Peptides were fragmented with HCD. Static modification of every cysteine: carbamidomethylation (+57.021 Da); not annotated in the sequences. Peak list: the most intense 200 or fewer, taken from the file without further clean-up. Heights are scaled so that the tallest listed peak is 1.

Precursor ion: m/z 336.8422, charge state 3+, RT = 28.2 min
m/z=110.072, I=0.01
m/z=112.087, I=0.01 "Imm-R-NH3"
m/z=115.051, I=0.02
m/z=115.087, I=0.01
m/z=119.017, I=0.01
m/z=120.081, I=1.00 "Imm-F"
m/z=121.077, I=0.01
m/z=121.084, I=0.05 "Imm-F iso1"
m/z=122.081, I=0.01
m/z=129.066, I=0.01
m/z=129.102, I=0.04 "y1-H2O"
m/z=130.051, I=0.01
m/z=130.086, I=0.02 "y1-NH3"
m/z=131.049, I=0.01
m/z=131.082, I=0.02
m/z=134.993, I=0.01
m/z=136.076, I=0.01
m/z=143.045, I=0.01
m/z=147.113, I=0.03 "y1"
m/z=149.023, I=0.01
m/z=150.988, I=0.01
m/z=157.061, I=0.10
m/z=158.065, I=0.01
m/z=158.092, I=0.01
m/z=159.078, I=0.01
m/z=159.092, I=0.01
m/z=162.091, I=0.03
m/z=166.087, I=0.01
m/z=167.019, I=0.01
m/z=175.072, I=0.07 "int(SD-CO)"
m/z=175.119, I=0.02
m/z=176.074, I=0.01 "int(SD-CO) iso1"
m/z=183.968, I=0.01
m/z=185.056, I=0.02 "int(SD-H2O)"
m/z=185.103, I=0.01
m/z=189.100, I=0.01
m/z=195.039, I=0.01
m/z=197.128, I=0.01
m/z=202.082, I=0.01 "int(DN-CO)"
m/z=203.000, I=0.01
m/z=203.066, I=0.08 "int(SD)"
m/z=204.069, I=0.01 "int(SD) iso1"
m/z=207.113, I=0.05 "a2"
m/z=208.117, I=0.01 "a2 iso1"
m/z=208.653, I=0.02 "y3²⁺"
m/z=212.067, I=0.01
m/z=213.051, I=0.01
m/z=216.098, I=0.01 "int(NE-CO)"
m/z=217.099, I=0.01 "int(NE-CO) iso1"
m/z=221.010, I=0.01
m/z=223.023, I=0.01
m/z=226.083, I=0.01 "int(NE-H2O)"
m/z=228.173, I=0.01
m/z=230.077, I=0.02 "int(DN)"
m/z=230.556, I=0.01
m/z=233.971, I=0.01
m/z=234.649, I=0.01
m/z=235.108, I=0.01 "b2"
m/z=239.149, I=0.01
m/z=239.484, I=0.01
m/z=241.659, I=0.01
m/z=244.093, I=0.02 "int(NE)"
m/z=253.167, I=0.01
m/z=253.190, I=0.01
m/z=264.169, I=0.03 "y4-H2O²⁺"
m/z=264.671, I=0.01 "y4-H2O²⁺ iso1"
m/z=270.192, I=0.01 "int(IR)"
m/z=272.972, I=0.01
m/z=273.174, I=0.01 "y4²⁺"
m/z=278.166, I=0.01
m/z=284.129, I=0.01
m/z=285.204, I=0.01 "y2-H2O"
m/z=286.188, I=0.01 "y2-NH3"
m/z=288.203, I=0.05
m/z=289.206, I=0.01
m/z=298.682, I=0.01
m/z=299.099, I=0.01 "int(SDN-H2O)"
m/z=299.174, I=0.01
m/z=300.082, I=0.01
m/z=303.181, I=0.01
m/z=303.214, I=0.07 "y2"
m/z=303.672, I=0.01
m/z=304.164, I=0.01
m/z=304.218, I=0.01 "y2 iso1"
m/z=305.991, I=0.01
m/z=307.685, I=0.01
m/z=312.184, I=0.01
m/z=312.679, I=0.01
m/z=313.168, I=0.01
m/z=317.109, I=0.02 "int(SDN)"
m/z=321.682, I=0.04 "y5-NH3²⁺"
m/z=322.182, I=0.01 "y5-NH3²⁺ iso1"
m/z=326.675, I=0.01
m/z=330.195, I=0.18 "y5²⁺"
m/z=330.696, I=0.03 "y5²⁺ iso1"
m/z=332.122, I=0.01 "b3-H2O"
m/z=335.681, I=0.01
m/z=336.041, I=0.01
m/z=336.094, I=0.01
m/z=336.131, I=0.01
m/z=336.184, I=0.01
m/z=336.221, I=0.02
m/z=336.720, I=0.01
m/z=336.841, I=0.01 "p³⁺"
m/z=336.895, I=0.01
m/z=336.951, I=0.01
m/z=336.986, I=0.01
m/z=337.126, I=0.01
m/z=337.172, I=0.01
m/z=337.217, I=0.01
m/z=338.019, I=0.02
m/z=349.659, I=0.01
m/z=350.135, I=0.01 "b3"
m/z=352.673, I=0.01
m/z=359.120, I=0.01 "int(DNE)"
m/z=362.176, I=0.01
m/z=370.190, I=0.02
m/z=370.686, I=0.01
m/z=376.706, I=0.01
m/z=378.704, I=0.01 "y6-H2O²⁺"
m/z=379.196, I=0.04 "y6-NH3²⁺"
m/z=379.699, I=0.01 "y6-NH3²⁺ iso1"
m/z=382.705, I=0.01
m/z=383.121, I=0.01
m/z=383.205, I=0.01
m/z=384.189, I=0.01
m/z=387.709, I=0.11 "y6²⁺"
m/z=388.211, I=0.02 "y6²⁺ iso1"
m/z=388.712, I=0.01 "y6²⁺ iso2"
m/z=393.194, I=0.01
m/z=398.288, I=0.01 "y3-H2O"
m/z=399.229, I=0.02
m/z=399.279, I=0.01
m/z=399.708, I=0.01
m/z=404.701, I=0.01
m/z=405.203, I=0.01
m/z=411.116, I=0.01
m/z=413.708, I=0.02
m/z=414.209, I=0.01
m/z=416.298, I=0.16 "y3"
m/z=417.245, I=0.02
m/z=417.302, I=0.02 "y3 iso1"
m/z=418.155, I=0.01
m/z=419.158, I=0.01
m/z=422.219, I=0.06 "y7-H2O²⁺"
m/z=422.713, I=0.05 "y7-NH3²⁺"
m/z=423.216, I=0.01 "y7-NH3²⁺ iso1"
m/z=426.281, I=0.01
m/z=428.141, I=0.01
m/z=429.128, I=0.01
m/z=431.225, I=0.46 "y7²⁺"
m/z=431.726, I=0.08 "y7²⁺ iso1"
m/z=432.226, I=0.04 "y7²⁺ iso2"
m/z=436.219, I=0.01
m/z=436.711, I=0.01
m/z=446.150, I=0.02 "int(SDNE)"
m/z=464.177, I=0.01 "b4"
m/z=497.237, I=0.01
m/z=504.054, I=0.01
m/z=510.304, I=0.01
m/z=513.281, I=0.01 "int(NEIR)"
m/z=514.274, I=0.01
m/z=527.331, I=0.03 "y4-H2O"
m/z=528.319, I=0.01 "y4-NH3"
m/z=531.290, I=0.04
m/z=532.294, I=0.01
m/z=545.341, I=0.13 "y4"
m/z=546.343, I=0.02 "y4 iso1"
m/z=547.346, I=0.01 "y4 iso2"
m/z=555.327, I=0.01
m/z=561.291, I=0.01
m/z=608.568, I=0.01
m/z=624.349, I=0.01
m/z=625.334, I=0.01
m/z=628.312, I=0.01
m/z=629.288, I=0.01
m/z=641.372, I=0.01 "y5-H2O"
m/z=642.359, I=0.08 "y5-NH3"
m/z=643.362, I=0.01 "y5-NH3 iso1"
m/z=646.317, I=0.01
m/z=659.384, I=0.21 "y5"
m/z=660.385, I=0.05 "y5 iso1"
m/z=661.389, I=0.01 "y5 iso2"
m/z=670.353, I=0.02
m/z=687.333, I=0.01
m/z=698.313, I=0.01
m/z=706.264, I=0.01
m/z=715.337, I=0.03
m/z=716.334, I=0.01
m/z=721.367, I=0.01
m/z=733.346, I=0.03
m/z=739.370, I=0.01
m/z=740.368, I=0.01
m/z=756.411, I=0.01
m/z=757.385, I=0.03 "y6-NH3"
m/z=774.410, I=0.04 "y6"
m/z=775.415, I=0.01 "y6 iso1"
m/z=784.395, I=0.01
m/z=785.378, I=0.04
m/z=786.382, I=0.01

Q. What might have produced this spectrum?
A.
1) FSDNEIRK (99%)

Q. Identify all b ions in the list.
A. b2, b3 and b4.

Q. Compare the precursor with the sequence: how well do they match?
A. The calculated m/z comes out at 336.8418, for an error of +1.1 ppm.

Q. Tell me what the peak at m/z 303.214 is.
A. It is y2 at m/z 303.214: the last 2 residues (RK), charge 1+.

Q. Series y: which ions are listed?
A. y1, y2, y3, y4, y5, y6 and y7.